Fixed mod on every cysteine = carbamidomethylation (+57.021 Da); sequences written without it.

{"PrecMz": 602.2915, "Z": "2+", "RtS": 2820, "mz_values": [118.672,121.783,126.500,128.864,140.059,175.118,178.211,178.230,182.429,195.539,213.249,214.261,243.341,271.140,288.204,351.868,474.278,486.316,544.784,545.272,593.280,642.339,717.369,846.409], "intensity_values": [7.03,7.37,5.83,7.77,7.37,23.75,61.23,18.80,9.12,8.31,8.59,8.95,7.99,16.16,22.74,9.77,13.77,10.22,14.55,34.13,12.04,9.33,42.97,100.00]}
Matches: {"DK(+114.04)EDQWIR": 0.99}
Mass error: +0.4 ppm
Explained intensity: 49%
Cleavages seen: 6 of 7
Taxon: Homo sapiens
Peaks accounted for: {"175.12": "y1", "288.20": "y2", "474.28": "y3", "544.78": "y7++", "593.28": "p-H2O++", "717.37": "y5", "846.41": "y6"}

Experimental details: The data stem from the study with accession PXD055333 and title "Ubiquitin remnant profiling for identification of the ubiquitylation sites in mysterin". Species sampled: Homo sapiens. Experimental condition: strain: HEK293T; material: cells; genotype: mysterin RING finger mutant (H4014N) overexpression; extract: K-ε-GG ubiquitin remnant peptide enrichment. The peptides come from proteins digested with trypsin. The fragmentation method was HCD, and the measurements were made on Orbitrap Fusion Lumos.